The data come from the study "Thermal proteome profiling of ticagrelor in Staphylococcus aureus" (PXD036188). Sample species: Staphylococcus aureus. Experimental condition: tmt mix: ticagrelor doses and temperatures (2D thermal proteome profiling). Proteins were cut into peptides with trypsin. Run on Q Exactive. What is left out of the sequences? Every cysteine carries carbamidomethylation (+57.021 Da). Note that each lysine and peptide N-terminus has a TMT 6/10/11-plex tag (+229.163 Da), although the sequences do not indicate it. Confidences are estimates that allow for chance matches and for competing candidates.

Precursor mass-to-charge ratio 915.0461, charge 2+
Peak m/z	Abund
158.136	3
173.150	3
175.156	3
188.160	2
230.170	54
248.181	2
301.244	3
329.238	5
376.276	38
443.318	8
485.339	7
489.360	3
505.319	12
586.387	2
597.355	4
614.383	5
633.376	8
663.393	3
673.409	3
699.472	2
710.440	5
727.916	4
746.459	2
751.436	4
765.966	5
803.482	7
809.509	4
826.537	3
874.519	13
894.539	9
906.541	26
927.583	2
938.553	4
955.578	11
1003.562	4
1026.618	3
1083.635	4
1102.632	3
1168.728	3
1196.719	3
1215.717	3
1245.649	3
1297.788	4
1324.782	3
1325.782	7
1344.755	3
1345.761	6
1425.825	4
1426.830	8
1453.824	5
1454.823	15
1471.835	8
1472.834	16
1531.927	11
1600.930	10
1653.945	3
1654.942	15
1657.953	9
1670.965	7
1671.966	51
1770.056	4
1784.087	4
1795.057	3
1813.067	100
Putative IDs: {"VREIVEAGLQEK": "99%"}
Elemental formula: C75[13C]8H143N19[15N]2O24
Error: -2.6 ppm
Protein match: Ribonuclease J 2 (rnj2, Q99UJ7)
Organism: Staphylococcus aureus
Observed mass: 1828.078 Da
Order taken from the database: none
Peak annotations: {"cleaved tag": 230.170, "a1": 301.244, "b1": 329.238, "y1": 376.276, "b2": 485.339, "y2": 505.319, "a3": 586.387, "b3-17": 597.355, "b3": 614.383, "y3": 633.376, "b4-17": 710.440, "y4": 746.459, "y5": 803.482, "b5-17": 809.509, "b5": 826.537, "y6": 874.519, "p-17^2": 906.541, "a6": 927.583, "b6-17": 938.553, "b6": 955.578, "y7": 1003.562, "b7": 1026.618, "b8": 1083.635, "y8": 1102.632, "a9": 1168.728, "b9": 1196.719, "y9": 1215.717, "b10": 1324.782, "y10": 1344.755, "a11": 1425.825, "b11": 1453.824}